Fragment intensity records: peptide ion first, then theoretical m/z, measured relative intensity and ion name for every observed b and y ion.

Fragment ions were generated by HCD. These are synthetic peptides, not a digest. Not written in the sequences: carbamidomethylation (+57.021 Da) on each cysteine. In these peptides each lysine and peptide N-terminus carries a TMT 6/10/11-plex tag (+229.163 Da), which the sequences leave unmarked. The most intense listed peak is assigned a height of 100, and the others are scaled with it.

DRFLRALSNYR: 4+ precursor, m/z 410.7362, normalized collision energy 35
432.583,100.0 (y10 3+)
539.257,90.9 (y4)
345.197,83.3 (b1)
175.119,75.8 (y1)
434.921,72.7 (b9 3+)
452.225,50.0 (y3)
570.320,47.0 (y9 2+)
251.153,43.9 (b2 2+)
338.182,43.9 (y2)
306.522,37.9 (b5 3+)
489.275,33.3 (b10 3+)
381.229,30.3 (b4 2+)
496.785,27.3 (y8 2+)
651.878,19.7 (b9 2+)
396.907,16.7 (b8 3+)
324.687,15.1 (b3 2+)
723.378,15.1 (y6)
440.243,13.6 (y7 2+)
459.280,13.6 (b5 2+)
594.856,10.6 (b8 2+)
501.298,6.1 (b2)
330.201,4.5 (b6 3+)
367.896,4.5 (b7 3+)
494.798,4.5 (b6 2+)
270.132,1.5 (y4 2+)

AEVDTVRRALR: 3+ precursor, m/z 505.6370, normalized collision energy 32
644.345,100.0 (b4)
436.283,86.6 (y7 2+)
670.896,32.8 (b10 2+)
175.119,23.9 (y1)
430.250,14.9 (b2)
543.331,13.4 (y9 2+)
745.393,7.5 (b5)
359.240,6.0 (y3)
529.318,6.0 (b3)
500.785,4.5 (b7 2+)
515.341,4.5 (y4)
614.354,4.5 (b9 2+)
288.203,3.0 (y2)
301.207,3.0 (b1)
578.835,3.0 (b8 2+)
607.852,3.0 (y10 2+)
385.759,1.5 (y6 2+)

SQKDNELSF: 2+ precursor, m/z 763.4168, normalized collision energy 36
580.819,100.0 (b6 2+)
459.276,58.0 (b4 2+)
637.361,31.0 (b7 2+)
516.298,23.0 (b5 2+)
680.877,16.0 (b8 2+)
317.202,9.0 (b1)
445.261,8.0 (b2)
166.086,5.0 (y1)
253.118,5.0 (y2)
1160.631,5.0 (b6)
917.546,4.0 (b4)
1081.573,4.0 (y7)
1031.589,3.0 (b5)
1209.631,2.0 (y8)
1273.715,1.0 (b7)